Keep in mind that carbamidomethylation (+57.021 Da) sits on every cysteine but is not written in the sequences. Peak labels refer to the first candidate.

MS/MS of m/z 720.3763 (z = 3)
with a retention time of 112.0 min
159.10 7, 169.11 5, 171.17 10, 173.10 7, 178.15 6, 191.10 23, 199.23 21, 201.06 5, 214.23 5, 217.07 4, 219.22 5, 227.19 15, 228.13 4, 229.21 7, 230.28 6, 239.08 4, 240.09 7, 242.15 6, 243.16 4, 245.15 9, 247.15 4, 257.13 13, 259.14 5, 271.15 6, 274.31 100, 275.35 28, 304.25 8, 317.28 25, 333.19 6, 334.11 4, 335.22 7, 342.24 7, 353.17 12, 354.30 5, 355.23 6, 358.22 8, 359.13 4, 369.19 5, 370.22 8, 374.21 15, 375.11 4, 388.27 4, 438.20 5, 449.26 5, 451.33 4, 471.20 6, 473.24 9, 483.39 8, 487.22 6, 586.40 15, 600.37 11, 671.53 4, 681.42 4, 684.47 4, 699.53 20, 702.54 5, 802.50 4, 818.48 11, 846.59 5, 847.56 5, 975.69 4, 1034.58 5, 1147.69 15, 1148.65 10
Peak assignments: 191.10 (y2); 304.25 (y3); 227.19 (b2); 342.24 (b3); 471.20 (b4); 600.37 (b5); 699.53 (b6); 846.59 (b7); 975.69 (b8); 1147.69 (b10); 173.10 (y2-H2O); 681.42 (b6-H2O); 199.23 (a2); 818.48 (a7); 1148.65 (b10 isotope)
Call: ILDEEVFEGDIQQLLIIGD, 0.99
PTMs: none | Elemental formula: C97H155N21O34 | Theoretical neutral mass: 2158.1045 Da | Precursor mass error: +1.2 ppm | Backbone bonds with an ion: 10 of 18 | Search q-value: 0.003 | Observed mass: 2158.107 Da

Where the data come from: Digested with trypsin. Acquired with HCD fragmentation. Fragments were measured at unit resolution, so match them within 0.5 m/z.